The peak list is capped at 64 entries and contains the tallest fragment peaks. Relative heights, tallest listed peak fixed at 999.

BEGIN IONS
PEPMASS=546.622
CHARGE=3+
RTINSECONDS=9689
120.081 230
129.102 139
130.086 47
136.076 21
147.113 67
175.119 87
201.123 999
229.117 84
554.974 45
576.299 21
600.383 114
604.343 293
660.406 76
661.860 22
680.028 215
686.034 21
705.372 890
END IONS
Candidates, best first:
* DISDDRYLSTLALR - 0.90
Elemental formula: C70H116N20O25; Monoisotopic mass: 1636.8420 Da; Backbone bonds with an ion: 5 of 13; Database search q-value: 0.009; Protein match: DNA-3-methyladenine glycosylase I (PP_1642, Q88MD1); Measured neutral mass: 1636.844 Da; Order not shown by the fragments: D1-I2, D5-L8, S9-L13
Peak annotations: imm. Y = 136.08, y1 = 175.12, a2 = 201.12, b2 = 229.12, y10²⁺ = 604.34, y6 = 660.41, y11²⁺ = 661.86, y12²⁺ = 705.37

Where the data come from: organism=Pseudomonas putida KT2440. The sample: strain: PaW85 (KT2440 isogenic); material: whole cells; genotype: rluA deletion; medium: M9 glucose + casamino acids; time: mid-log phase. The enzyme used for digestion was trypsin. Data acquired on LTQ Orbitrap XL.